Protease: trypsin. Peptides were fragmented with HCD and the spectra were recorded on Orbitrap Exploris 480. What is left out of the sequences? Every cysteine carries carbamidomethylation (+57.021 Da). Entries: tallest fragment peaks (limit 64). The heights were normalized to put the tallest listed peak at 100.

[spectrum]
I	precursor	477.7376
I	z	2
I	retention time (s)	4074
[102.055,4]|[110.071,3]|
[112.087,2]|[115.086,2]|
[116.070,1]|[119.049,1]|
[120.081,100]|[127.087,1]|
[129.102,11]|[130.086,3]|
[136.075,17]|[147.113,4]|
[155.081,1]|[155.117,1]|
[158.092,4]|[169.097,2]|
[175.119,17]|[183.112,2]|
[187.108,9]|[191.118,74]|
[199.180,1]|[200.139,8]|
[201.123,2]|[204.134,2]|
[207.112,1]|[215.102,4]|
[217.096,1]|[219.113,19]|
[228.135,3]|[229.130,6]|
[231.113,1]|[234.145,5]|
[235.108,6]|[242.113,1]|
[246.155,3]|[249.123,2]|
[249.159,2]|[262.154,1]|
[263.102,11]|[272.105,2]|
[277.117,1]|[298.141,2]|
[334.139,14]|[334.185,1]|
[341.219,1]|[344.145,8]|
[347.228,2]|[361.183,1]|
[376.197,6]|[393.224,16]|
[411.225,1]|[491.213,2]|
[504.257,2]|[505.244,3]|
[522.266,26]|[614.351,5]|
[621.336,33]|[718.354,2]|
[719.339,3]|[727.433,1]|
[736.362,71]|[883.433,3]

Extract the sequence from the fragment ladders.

The neutral mass is 953.461 Da for the 2+ precursor at m/z 477.7376.

From the C-terminus, the y series, with water plus one proton (19.018) as its origin:
y1 175.119: +156.101 = R
y2 246.155: +71.036 = A
y3 393.224: +147.069 = F
y4 522.266: +129.042 = E
y5 621.336: +99.070 = V
y6 736.362: +115.026 = D
y7 883.433: +147.071 = F
Step from the last y ion to MH+: 71.03 = A

We read the b series from the N-terminus, starting from a proton (1.007):
b2 219.113: +218.106 = maybe A + F; order not shown
b3 334.139: +115.026 = D

This spectrum was matched to AFDVEFAR, which has a computed mass of 953.461 Da.

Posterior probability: 99%
Fragment matches: 102.055 -> immonium E, 112.087 -> immonium R-NH3, 120.081 -> immonium F, 158.092 -> y1-NH3, 175.119 -> y1, 187.108 -> int DV-CO, 191.118 -> a2, 215.102 -> int DV, 219.113 -> b2, 229.130 -> y2-NH3, 235.108 -> int FD-CO, 246.155 -> y2, 249.123 -> int EF-CO, 263.102 -> int FD, 277.117 -> int EF, 334.139 -> b3, 344.145 -> int DVE, 376.197 -> y3-NH3, 393.224 -> y3, 491.213 -> int FDVE, 504.257 -> y4-H2O, 505.244 -> y4-NH3, 522.266 -> y4, 621.336 -> y5, 718.354 -> y6-H2O, 719.339 -> y6-NH3, 736.362 -> y6, 883.433 -> y7